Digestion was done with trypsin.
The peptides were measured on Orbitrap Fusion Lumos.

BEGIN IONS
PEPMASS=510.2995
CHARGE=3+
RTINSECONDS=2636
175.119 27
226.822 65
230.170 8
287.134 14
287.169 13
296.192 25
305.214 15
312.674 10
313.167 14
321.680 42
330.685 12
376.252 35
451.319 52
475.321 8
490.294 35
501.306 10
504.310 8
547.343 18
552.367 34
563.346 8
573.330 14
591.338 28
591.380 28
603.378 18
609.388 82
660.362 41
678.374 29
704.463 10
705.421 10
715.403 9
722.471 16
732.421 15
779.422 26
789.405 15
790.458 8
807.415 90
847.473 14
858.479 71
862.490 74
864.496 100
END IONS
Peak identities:
m/z 296.192: y3-H2O²⁺
m/z 305.214: intact tag
m/z 376.252: b1
m/z 451.319: y1
m/z 490.294: b2
m/z 552.367: y2
m/z 563.346: a3
m/z 573.330: b3-H2O
m/z 591.338: b3
m/z 591.380: y3-H2O
m/z 609.388: y3
m/z 660.362: b4-H2O
m/z 678.374: b4
m/z 704.463: y4-H2O
m/z 722.471: y4
m/z 779.422: a5
m/z 789.405: b5-H2O
m/z 807.415: b5
Rank 1: [TMTpro]-ANTSEIGTK[TMTpro]
Probability: 0.99
PTMs: a TMTpro tag on the N-terminus and a TMTpro tag on K9 | Chemical formula: C53[13C]14H115N13[15N]4O22 | Calculated mass: 1527.8754 Da | Share of listed intensity explained: 51% | Observed mass: 1527.877 Da